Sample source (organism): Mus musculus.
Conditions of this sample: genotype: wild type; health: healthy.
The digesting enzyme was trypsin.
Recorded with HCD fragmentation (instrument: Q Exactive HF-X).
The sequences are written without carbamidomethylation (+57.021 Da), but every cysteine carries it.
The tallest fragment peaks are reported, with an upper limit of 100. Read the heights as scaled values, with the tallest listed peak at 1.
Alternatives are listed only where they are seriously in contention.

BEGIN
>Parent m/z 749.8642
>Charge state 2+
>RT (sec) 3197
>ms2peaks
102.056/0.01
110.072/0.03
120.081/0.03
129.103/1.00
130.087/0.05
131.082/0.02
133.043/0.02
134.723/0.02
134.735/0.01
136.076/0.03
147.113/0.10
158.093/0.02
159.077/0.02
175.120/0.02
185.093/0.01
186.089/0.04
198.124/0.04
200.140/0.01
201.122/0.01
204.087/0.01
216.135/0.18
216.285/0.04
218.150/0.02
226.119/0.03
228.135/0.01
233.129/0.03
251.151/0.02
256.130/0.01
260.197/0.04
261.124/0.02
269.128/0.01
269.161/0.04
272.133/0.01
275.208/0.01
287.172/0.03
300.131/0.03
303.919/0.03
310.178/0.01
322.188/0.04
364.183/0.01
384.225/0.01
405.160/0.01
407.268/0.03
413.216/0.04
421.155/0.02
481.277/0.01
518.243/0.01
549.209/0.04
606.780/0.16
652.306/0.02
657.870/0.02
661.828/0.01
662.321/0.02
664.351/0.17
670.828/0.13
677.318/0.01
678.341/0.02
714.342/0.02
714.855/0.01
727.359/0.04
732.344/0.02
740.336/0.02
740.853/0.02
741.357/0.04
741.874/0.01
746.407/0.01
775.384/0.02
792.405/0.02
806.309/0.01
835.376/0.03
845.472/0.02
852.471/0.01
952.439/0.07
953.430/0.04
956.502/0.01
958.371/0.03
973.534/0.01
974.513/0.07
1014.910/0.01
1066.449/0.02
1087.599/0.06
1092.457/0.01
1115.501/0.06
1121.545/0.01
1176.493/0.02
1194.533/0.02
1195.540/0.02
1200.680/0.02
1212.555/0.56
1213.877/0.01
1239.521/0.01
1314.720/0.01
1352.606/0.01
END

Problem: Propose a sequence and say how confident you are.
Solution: ASKPYCQPCFLK
How sure: 0.99
Alternatives: -

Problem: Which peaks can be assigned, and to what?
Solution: 129.103 = y_1-H2O, 1212.555 = y_9, 216.135 = internal SK, 664.351 = y_5, 606.780 = y_9++, 670.828 = y_10++, 147.113 = y_1, 952.439 = y_7, 1115.501 = y_8, 130.087 = y_1-NH3, 260.197 = y_2, 269.161 = b_3-H2O, 741.357 = p-NH3++, 549.209 = internal PYCQ, 198.124 = internal QP-CO, 136.076 = imm. Y, 287.172 = b_3, 226.119 = internal QP, 233.129 = internal PY-CO, 120.081 = imm. F, 407.268 = y_3, 835.376 = b_7, 740.853 = p-H2O++, 792.405 = y_6, 1195.540 = y_9-NH3, 775.384 = y_6-NH3, 261.124 = internal PY, 662.321 = y_10-NH3++, 714.342 = y_11++, 421.155 = internal PYC, 159.077 = b_2, 133.043 = imm. C(cam), 131.082 = a_2, 518.243 = internal PCFL, 405.160 = internal PCF, 1352.606 = b_11, 1092.457 = b_9, 384.225 = b_4, 1239.521 = b_10